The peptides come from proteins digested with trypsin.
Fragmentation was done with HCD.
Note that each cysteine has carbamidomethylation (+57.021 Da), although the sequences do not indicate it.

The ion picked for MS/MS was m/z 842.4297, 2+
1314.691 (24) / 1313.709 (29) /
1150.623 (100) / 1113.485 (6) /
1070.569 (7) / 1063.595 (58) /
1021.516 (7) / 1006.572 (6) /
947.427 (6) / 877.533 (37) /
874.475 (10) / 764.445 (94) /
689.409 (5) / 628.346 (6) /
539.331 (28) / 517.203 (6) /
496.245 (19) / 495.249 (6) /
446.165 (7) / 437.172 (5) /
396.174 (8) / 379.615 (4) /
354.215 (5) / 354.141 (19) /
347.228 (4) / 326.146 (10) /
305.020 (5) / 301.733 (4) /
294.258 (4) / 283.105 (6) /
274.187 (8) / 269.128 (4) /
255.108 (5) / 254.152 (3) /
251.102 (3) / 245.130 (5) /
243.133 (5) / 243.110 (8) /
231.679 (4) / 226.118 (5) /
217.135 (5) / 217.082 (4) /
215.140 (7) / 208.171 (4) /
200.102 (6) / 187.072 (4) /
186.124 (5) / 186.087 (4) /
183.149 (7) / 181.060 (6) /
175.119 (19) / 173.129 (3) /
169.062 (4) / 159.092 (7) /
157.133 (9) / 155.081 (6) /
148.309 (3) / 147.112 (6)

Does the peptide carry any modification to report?
No modifications to list.

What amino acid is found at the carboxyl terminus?
R (arginine).

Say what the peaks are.
169.062 [int. GE-18], 175.119 [y1], 187.072 [int. GE], 200.102 [b3], 215.140 [int. EI-28], 217.135 [int. PF-28], 243.110 [int. AGN], 243.133 [int. EI], 245.130 [int. PF], 251.102 [int. YS], 274.187 [y2], 354.141 [b5-17], 517.203 [b6-17], 764.445 [y6], 877.533 [y7], 1006.572 [y8], 1063.595 [y9], 1150.623 [y10], 1313.709 [y11]

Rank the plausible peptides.
GAAGNYSGEIPFFVVR
How sure: 0.99